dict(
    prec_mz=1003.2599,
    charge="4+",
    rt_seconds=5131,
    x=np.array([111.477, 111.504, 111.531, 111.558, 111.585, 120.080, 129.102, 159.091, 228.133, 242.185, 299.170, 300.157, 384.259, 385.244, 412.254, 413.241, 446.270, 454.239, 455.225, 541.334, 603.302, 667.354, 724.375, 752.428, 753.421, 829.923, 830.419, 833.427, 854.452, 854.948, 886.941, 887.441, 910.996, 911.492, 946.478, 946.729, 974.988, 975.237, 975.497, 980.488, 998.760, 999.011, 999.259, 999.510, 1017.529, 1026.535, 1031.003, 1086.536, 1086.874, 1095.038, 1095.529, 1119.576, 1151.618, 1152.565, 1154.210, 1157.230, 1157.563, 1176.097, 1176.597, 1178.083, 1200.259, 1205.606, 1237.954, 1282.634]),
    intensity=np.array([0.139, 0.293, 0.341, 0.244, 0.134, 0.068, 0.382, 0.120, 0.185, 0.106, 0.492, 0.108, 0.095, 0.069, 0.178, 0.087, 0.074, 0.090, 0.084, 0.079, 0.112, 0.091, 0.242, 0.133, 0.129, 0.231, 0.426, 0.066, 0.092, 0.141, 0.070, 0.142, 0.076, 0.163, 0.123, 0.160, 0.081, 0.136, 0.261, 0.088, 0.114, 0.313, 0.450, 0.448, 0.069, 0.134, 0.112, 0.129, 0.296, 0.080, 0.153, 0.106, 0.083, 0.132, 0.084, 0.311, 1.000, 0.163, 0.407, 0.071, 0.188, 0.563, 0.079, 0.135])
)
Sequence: LNALKPDNRIESEGGLIETWNPN(+0.98)NKPFQC(+57.02)AGVALSR (35%); LNALKPDN(+0.98)RIESEGGLIETWNPNNKPFQC(+57.02)AGVALSR (15%); LNALKPDNRIESEGGLIETWN(+0.98)PNNKPFQC(+57.02)AGVALSR (15%); LNALKPDNRIESEGGLIETWNPNN(+0.98)KPFQC(+57.02)AGVALSR (5%)
Too few site-determining ions to place the modification firmly.
Observed mass: 4009.010 Da
Marked peaks, taking the likeliest candidate:
imm(F): 120.08
imm(W): 159.09
b2: 228.13
internal LK: 242.19
b3: 299.17
a4: 384.26
b4: 412.25
internal GLIE: 413.24
y4: 446.27
internal KPDN: 455.23
y11++: 603.30
y12++: 667.35
y13++: 724.38
b7: 752.43
y15++: 830.42
y8: 833.43
b16++: 854.45
b16++ M+1: 854.95
y16++: 887.44
b17++: 911.00
b17++ M+1: 911.49
y34++++: 946.48
y34++++ M+1: 946.73
y35++++: 974.99
y35++++ M+1: 975.24
prec-H2O++++: 998.76
prec-NH3++++: 999.01
prec-NH3++++ M+1: 999.26
prec-NH3++++ M+2: 999.51
b19-NH3++: 1017.53
y18++: 1031.00
y29+++: 1086.87
y19++: 1095.53
y31+++: 1157.56
b21++: 1176.10
b21++ M+1: 1176.60
y32+++: 1200.26
y11: 1205.61
y33+++: 1237.95

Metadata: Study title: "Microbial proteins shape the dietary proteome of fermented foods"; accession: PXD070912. Recorded for this sample: material: tempeh; extract: SDS lysate, S-Trap tryptic peptides. Cleavage enzyme: trypsin. The instrument was Orbitrap Exploris 480, and the fragmentation method was HCD.